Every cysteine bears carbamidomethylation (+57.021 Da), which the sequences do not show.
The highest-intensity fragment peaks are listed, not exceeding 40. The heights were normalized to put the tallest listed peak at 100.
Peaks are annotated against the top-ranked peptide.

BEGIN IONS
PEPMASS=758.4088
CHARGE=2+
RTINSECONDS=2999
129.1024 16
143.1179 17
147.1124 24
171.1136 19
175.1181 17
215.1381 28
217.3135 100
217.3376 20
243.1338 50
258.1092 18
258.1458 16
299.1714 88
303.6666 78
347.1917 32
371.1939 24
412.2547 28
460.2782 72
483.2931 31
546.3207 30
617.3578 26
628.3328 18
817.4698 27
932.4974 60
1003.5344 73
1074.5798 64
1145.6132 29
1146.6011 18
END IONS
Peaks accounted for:
m/z 147.1124: y1 +K
m/z 546.3207: y5
m/z 617.3578: y6 +A
m/z 817.4698: y8 +SL
m/z 932.4974: y9 +N[Deamidated]
m/z 1003.5344: y10 +A
m/z 1074.5798: y11 +A
m/z 1145.6132: y12 +A
m/z 243.1338: b2 +LE
m/z 371.1939: b3 +Q
m/z 129.1024: y1-H2O
m/z 628.3328: y13-H2O++
m/z 215.1381: a2
m/z 258.1092: int. EQ
Rank 1: LEQAAAN[Deamidated]SLAAQSLK [0.99]
Modifications: deamidation on N7 | Molecular formula: C64H110N18O24 | Precursor error: +5.9 ppm | Backbone bonds with an ion: 9 of 14 | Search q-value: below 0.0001

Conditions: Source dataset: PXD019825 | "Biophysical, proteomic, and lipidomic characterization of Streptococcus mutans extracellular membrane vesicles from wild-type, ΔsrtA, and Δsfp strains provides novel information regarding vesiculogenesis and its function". Species: Streptococcus mutans serotype C. The peptides come from proteins digested with trypsin. The measurements were made on Q Exactive HF.